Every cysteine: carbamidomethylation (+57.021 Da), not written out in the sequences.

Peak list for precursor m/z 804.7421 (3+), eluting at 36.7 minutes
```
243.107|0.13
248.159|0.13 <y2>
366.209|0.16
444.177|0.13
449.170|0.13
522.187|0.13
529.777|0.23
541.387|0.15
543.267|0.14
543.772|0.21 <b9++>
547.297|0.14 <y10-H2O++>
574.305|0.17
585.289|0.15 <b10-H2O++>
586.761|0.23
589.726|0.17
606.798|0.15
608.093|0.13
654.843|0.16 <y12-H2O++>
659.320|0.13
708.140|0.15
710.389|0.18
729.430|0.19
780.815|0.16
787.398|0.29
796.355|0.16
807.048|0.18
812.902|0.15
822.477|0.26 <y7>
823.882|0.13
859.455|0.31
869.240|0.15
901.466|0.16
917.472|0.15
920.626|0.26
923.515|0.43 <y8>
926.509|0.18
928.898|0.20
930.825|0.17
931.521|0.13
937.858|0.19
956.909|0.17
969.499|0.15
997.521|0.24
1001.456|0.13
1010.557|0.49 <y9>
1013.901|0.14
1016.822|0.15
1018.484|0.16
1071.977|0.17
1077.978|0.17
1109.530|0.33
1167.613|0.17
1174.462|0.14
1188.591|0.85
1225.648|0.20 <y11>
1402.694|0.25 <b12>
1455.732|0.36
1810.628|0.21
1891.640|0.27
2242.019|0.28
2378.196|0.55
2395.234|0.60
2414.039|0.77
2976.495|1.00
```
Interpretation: VLMHSLQNYTNTSTIQYGLTK, probability 0.40 or VIMHSLQNYTNTSTIQYGLTK, probability 0.40
Measured neutral mass: 2411.204 Da

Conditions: The sample was taken from Flavobacterium johnsoniae. Protease used: trypsin. Analysis was carried out on timsTOF Pro.